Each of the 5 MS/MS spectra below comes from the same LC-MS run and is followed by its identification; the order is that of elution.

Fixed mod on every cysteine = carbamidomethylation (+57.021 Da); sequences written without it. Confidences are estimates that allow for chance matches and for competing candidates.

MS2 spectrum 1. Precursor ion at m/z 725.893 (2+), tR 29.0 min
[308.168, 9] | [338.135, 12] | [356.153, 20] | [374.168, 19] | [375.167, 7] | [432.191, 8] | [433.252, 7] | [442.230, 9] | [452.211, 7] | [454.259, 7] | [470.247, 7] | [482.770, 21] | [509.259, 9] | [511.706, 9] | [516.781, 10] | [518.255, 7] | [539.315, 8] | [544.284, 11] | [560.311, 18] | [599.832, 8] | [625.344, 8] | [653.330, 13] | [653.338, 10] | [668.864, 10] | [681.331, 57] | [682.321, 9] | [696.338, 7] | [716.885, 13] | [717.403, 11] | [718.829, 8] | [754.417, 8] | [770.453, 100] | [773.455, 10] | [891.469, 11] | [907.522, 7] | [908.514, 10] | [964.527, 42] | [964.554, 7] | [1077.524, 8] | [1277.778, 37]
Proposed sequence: GGSTAIGHPLGASGIR
Confidence: 90%
Peak annotations:
m/z 356.15: b5-18
m/z 374.17: b5
m/z 454.26: y9^2+
m/z 482.77: y10^2+
m/z 539.32: y11^2+
m/z 560.31: y6
m/z 625.34: y13^2+
m/z 653.34: a8
m/z 668.86: y14^2+
m/z 681.33: b8
m/z 716.89: p-18^2+
m/z 770.45: y8
m/z 891.47: b10
m/z 907.52: y9
m/z 964.53: y10

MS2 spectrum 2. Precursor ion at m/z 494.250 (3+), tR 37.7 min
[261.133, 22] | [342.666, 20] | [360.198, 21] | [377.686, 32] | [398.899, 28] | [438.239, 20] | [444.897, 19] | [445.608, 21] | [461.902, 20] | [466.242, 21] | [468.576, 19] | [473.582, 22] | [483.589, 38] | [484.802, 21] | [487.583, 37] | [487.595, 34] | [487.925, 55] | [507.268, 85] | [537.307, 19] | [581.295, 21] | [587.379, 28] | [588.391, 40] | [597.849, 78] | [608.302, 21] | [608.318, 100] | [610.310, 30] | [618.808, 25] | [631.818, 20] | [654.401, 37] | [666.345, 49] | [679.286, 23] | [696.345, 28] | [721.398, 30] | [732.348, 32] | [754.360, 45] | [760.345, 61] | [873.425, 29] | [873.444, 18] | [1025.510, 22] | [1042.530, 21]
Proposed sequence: MIGHTGYLTFANR
Confidence: 99%
Peak annotations:
m/z 360.20: y3
m/z 507.27: y4
m/z 581.30: y10-18^2+
m/z 608.32: y5
m/z 618.81: y11^2+
m/z 666.35: y12-18^2+
m/z 721.40: y6
m/z 732.35: a7
m/z 760.35: b7
m/z 873.43: b8
m/z 1025.51: y9-17
m/z 1042.53: y9

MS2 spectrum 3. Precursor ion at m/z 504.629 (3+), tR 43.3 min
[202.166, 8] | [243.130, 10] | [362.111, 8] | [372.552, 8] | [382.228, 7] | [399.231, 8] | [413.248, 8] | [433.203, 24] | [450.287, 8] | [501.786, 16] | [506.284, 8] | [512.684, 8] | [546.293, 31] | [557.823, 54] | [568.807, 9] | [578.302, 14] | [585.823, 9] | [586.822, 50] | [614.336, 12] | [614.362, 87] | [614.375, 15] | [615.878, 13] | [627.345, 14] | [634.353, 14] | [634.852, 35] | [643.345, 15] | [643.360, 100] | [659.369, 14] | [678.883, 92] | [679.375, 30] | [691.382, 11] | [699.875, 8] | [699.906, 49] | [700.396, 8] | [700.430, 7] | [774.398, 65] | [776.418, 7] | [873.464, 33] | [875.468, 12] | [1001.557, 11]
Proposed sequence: ILLGNKVDLIEER
Confidence: 99%
Peak annotations:
m/z 413.25: LGNK internal
m/z 433.20: y3
m/z 546.29: y4
m/z 578.30: y10-17^2+
m/z 586.82: y10^2+
m/z 634.35: y11-18^2+
m/z 634.85: y11-17^2+
m/z 643.36: y11^2+
m/z 659.37: y5
m/z 691.38: y12-17^2+
m/z 699.91: y12^2+
m/z 774.40: y6
m/z 873.46: y7
m/z 1001.56: y8

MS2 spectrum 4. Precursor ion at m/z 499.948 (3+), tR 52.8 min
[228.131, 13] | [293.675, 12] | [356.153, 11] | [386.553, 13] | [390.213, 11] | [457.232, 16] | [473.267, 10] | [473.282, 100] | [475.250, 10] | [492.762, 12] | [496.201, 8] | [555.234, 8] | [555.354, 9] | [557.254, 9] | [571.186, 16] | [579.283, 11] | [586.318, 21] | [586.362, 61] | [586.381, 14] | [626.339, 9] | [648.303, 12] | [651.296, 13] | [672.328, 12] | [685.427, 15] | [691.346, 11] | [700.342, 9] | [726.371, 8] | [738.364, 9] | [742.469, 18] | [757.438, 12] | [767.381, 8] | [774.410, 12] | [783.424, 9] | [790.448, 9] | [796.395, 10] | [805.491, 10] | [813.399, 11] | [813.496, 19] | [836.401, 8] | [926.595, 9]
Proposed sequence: SQNLEIAGVILNAR
Confidence: 90%
Peak annotations:
m/z 228.13: NL internal
m/z 473.28: y4
m/z 555.23: b5-17
m/z 586.36: y5
m/z 685.43: y6
m/z 738.36: b7-18
m/z 742.47: y7
m/z 796.40: b8-17
m/z 813.40: b8
m/z 813.50: y8
m/z 926.60: y9

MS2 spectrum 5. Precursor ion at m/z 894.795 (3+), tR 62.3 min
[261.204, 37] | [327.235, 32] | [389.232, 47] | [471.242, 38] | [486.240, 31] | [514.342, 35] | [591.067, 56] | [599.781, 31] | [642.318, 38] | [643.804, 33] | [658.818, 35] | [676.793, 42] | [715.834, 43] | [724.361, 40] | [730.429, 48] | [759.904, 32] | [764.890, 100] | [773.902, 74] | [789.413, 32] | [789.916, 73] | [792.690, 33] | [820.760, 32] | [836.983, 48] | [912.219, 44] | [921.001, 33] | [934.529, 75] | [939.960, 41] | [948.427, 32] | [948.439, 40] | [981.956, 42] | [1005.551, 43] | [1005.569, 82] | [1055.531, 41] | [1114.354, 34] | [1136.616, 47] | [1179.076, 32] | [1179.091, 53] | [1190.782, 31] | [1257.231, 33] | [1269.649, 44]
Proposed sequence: IIVPDSAHGTNPASSVMAGFDIIEIK
Confidence: 90%
Peak annotations:
m/z 389.23: y3
m/z 471.24: DIIE internal
m/z 724.36: b15^2+
m/z 730.43: y6
m/z 764.89: b16-18^2+
m/z 773.90: b16^2+
m/z 789.41: y15^2+
m/z 934.53: y8
m/z 1005.57: y9
m/z 1136.62: y10
m/z 1179.08: y23^2+

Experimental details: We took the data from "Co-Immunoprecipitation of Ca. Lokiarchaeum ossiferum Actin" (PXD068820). Material from Candidatus Lokiarchaeum ossiferum was analysed. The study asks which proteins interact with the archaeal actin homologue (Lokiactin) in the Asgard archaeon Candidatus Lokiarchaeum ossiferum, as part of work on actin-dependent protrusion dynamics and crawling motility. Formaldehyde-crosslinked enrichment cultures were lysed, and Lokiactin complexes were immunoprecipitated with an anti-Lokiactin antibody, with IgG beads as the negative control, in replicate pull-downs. Sample conditions: material: formaldehyde-crosslinked cell lysate; treatment: IgG beads (control); extract: immunoprecipitation, on-bead digest. The peptides come from proteins digested with trypsin. The spectra were recorded on timsTOF HT.